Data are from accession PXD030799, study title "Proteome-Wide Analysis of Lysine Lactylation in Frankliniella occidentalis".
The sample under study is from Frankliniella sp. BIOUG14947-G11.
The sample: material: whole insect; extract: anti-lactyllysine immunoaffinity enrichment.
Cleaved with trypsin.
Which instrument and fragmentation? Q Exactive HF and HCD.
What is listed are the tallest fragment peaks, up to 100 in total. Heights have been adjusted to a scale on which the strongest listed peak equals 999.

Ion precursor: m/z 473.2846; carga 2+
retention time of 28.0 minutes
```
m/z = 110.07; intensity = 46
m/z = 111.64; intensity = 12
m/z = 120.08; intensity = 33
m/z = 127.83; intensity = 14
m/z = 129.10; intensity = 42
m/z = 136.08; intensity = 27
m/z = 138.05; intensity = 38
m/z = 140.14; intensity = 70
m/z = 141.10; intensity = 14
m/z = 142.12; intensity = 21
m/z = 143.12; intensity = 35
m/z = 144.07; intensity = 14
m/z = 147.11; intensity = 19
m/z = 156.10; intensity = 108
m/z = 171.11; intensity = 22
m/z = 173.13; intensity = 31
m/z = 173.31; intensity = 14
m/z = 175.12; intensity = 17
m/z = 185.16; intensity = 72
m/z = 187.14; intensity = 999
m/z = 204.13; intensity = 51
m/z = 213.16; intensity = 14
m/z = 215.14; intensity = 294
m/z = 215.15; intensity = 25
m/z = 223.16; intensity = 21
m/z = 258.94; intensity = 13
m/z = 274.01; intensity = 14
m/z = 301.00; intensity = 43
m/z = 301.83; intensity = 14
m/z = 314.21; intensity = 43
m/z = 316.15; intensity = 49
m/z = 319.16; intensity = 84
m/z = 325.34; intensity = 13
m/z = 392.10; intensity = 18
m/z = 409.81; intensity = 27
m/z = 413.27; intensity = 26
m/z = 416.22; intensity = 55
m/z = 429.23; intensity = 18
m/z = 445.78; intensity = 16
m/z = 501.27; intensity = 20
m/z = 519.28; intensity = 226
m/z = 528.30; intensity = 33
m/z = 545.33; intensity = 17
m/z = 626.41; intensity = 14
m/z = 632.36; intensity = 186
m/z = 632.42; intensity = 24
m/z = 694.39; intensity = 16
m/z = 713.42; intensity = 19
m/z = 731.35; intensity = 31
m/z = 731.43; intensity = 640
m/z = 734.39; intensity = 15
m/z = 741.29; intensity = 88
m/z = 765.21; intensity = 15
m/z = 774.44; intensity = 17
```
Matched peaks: 147.11 [y1 +K]; 204.13 [y2 +G]; 319.16 [y3 +D]; 519.28 [y4 +K[Lactyl]]; 632.36 [y5 +I]; 731.43 [y6 +V]; 215.14 [b2 +TI]; 314.21 [b3 +V]; 129.10 [y1-H2O]; 501.27 [y4-H2O]; 713.42 [y6-H2O]; 187.14 [a2]; 185.16 [internal IV-CO]; 213.16 [internal IV]; 316.15 [internal K[Lactyl]D]; 413.27 [internal VIK[Lactyl]]; 429.23 [internal IK[Lactyl]D]; 528.30 [internal VIK[Lactyl]D]
Sequence: TIVIK[Lactyl]DGK (fairly high)
PTMs: lactylation on K5
Monoisotopic mass: 944.5542 Da
Share of listed intensity explained: 74%
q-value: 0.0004
Measured neutral mass: 944.555 Da
Residues whose order the peaks leave open: T1-I2